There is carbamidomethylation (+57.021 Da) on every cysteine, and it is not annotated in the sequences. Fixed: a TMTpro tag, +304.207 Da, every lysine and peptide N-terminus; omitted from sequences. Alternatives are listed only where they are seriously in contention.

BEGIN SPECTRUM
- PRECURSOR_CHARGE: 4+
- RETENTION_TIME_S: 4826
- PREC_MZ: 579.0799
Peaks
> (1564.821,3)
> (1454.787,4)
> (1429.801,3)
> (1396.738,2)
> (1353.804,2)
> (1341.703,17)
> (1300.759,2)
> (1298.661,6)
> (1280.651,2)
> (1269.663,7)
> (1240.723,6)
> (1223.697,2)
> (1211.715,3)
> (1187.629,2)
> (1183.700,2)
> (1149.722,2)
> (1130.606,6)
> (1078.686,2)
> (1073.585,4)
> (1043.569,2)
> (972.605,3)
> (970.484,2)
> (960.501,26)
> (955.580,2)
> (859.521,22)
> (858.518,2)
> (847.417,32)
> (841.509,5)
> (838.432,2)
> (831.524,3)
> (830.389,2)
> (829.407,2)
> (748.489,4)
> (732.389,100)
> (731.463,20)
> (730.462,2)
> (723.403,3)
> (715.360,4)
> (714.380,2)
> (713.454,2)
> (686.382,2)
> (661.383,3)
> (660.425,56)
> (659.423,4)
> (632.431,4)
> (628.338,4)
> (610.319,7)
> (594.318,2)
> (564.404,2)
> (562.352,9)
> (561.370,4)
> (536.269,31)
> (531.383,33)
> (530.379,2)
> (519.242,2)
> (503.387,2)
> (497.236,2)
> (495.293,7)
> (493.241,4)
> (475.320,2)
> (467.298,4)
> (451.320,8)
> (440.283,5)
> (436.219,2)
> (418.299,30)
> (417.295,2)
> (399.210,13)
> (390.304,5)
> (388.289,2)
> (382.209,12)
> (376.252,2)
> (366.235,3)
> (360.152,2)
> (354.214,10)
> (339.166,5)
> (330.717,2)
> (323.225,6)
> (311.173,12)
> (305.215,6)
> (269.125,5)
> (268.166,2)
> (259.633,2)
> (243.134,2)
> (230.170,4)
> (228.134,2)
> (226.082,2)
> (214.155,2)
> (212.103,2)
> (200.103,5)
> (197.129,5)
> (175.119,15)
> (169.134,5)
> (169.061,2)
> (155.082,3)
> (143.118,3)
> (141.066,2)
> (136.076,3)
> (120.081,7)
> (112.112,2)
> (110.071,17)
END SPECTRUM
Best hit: LLEAQIAT(-h2o)GGIIDPVHSHR (90%)
Mods: dehydration on T8
Precursor error: -0.9 ppm
Bond coverage: 15 of 18
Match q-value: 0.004
Residues the ladder does not order: A7-T8, P14-V15, S17-H18
Fragment annotation: 110.071 imm H, 141.066 internal-T(-h2o)G, 155.082 internal-AT(-h2o), 169.134 internal-PV-CO, 175.119 y(1), 197.129 internal-PV, 200.103 internal-AQ, 212.103 internal-AT(-h2o)G, 228.134 internal-GGI, 243.134 internal-LE, 259.633 y(4)-H2O^2, 268.166 internal-IAT(-h2o), 269.125 internal-AT(-h2o)GG, 305.215 whole tag, 311.173 internal-T(-h2o)GGI, 390.304 a(1), 399.210 y(3), 418.299 b(1), 503.387 a(2), 519.242 y(4)-NH3, 531.383 b(2), 536.269 y(4), 594.318 y(11)^2, 632.431 a(3), 660.425 b(3), 713.454 b(4)-H2O, 714.380 y(6)-H2O, 715.360 y(6)-NH3, 731.463 b(4), 732.389 y(6), 829.407 y(7)-H2O, 830.389 y(7)-NH3, 831.524 a(5), 841.509 b(5)-H2O, 847.417 y(7), 859.521 b(5), 955.580 b(6)-NH3, 960.501 y(8), 972.605 b(6), 1073.585 y(9), 1130.606 y(10), 1183.700 b(9), 1187.629 y(11), 1223.697 b(10)-NH3, 1240.723 b(10), 1341.703 y(13), 1353.804 b(11), 1454.787 y(14), 1564.821 y(15)-H2O

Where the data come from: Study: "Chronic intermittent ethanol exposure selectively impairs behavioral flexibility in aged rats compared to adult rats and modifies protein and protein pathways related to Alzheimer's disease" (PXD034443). Organism: Rattus norvegicus. The protease here was trypsin. Mass spectrometer: Q Exactive HF.